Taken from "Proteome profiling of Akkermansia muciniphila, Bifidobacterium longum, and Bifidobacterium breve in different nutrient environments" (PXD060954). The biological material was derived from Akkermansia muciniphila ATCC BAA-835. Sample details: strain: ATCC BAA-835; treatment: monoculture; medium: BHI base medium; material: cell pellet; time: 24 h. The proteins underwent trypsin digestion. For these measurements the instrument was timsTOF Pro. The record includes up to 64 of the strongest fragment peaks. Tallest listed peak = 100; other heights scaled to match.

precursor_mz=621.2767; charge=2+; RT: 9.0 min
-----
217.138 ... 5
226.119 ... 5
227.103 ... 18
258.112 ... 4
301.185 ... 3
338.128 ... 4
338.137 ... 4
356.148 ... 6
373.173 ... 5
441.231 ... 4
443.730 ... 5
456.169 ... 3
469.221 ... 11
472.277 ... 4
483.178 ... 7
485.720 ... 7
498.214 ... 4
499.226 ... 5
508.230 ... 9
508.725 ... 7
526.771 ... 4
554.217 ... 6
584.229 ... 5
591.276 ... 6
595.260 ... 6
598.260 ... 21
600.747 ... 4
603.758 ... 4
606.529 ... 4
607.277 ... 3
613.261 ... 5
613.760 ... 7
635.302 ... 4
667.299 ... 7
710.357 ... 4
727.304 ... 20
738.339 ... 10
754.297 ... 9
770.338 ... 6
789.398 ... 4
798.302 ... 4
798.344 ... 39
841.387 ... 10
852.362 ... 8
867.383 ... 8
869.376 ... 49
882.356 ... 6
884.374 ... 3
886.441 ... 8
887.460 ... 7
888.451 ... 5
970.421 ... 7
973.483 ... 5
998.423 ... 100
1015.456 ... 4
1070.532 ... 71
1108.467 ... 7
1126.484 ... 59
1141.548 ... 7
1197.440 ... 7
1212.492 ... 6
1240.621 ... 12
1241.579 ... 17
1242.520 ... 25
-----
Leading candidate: MLSHEEAAEQP 0.99
Mods: none | Elemental formula: C51H80N14O20S | Precursor error: -0.4 ppm | Explained intensity: 50% | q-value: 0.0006 | Protein match: KH domain protein (Amuc_1820, B2UN27) | Protein positions: 83-93 | Species: Akkermansia muciniphila | Termini: one end was not made by the enzyme
Ions assigned: 998.423 -> b9+, 1126.484 -> b10+, 869.376 -> b8+, 798.344 -> b7+, 598.260 -> b5+, 727.304 -> b6+, 227.103 -> y2-NH3+, 469.221 -> b4+, 841.387 -> a8+, 970.421 -> a9+, 1108.467 -> b10-H2O+, 356.148 -> y3-NH3+, 217.138 -> a2+, 226.119 -> y2-H2O+, 373.173 -> y3+, 498.214 -> y5-NH3+